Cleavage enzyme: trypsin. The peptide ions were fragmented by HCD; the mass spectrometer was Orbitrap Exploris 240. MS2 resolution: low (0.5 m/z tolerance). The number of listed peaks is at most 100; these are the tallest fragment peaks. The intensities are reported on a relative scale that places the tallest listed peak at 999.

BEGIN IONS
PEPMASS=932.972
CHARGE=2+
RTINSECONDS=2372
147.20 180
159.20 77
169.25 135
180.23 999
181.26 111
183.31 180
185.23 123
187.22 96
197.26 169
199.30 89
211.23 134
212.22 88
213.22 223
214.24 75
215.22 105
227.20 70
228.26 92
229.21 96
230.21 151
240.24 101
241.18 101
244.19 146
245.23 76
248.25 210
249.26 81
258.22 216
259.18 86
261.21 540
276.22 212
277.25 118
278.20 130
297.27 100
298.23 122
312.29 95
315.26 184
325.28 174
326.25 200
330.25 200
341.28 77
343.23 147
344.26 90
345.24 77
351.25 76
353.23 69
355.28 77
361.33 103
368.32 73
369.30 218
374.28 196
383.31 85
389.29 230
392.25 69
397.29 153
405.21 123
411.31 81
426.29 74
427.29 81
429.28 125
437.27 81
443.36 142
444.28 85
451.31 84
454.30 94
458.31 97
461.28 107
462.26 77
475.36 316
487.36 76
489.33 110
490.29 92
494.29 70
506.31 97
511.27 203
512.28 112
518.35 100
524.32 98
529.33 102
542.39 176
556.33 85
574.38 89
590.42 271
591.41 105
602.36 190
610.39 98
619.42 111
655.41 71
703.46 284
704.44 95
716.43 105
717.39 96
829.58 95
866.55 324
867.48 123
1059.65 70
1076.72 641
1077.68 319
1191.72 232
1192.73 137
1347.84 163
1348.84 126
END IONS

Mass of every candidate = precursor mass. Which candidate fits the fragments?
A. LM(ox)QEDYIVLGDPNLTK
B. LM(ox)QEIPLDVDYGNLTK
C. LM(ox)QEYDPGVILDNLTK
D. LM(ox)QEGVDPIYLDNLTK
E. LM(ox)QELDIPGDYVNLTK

Best fit: D

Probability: 99%
Peak assignments: 147.20 y1 | 230.21 y2-18 | 248.25 y2 | 261.21 b2 | 361.33 y3 | 389.29 b3 | 458.31 y4-17 | 475.36 y4 | 518.35 b4 | 590.42 y5 | 591.41 y5+i | 703.46 y6 | 704.44 y6+i | 866.55 y7 | 867.48 y7+i | 1059.65 y9-17 | 1076.72 y9 | 1077.68 y9+i | 1191.72 y10 | 1192.73 y10+i | 1347.84 y12 | 1348.84 y12+i